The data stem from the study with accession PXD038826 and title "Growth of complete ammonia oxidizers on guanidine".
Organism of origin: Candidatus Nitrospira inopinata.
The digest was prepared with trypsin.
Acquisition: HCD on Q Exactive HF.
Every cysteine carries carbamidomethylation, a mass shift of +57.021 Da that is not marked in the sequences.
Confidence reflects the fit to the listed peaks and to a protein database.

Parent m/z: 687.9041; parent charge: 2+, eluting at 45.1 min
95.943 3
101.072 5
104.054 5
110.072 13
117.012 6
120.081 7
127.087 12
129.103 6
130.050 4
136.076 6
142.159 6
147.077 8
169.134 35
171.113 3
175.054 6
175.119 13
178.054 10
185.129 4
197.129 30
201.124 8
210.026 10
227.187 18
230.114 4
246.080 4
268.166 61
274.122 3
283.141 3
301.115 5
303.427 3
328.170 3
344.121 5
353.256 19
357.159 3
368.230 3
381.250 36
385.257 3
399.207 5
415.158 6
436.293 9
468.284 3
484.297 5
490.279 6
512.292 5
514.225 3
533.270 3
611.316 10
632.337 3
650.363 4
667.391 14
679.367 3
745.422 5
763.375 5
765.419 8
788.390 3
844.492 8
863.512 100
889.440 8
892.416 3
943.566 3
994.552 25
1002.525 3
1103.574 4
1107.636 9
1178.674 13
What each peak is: [(175.119, "y1+ +R"), (385.257, "y3+ +PL"), (667.391, "y6+ +PAN"), (863.512, "y8+ +PV"), (994.552, "y9+ +M"), (1107.636, "y10+ +L"), (1178.674, "y11+ +A"), (197.129, "b2+ +PV"), (268.166, "b3+ +A"), (381.250, "b4+ +L"), (512.292, "b5+ +M"), (368.230, "y3-NH3+"), (650.363, "y6-NH3+"), (169.134, "a2+"), (353.256, "a4+"), (484.297, "a5+"), (171.113, "VA internal"), (185.129, "AL internal"), (283.141, "PAN internal"), (328.170, "MPV internal"), (104.054, "M immonium")]
Suggested sequence: PVALMPVPANPLR
Conf.: near certain, 99%
Mods: none; Formula: C63H107N17O15S; Precursor mass error: +6.0 ppm; Intensity explained: 61%; Backbone bonds with an ion: 7 of 12; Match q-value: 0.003; Source protein: Uncharacterized protein (NITINOP_1581, A0A0S4KQ46); Protein positions: 264-276; Protein's organism: Candidatus Nitrospira; Precursor neutral mass: 1373.794 Da; Termini: one end was not made by the enzyme; Residues the ladder does not order: P1-V2, P6-V7, P8-N10, P11-L12